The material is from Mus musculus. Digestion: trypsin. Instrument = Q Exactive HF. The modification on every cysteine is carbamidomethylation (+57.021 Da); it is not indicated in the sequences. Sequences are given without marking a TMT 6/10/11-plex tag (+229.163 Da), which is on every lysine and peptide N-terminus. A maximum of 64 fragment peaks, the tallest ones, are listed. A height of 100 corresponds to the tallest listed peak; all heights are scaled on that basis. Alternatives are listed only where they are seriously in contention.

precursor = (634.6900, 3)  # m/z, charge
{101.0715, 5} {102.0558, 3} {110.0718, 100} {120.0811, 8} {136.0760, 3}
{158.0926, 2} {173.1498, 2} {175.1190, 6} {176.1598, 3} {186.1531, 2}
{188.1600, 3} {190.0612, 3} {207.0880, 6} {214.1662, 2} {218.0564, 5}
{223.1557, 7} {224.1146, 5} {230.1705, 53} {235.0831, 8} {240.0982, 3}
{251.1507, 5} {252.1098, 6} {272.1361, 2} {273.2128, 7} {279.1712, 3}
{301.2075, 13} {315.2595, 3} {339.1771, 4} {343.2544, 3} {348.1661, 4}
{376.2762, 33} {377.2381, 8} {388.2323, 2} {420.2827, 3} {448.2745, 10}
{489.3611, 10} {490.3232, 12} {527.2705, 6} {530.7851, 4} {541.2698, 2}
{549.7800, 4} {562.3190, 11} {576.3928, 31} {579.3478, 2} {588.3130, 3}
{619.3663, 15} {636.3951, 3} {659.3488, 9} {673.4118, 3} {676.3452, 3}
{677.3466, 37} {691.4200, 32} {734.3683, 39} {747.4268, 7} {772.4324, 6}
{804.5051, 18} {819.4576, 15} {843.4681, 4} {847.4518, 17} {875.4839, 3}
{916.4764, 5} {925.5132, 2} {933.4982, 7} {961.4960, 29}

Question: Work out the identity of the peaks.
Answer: 376.2762 (y1), 489.3611 (y2), 576.3928 (y3), 691.4200 (y4), 804.5051 (y5), 301.2075 (b1), 448.2745 (b2), 562.3190 (b3), 677.3466 (b4), 734.3683 (b5), 847.4518 (b6), 961.4960 (b7), 549.7800 (b8^2), 673.4118 (y4-18), 541.2698 (b8-17^2), 273.2128 (a1), 420.2827 (a2), 819.4576 (a6), 933.4982 (a7), 223.1557 (internal HL-28), 224.1146 (internal NH-28), 251.1507 (internal HL), 252.1098 (internal NH), 110.0718 (H immonium), 120.0811 (F immonium), 230.1705 (whole tag)

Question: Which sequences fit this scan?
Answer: AFNDGLNHLDSLK
Match confidence: 0.99

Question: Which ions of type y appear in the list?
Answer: y1, y2, y3, y4 and y5.

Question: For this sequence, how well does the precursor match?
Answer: Calculation gives m/z 634.6877, hence an error of +3.6 ppm.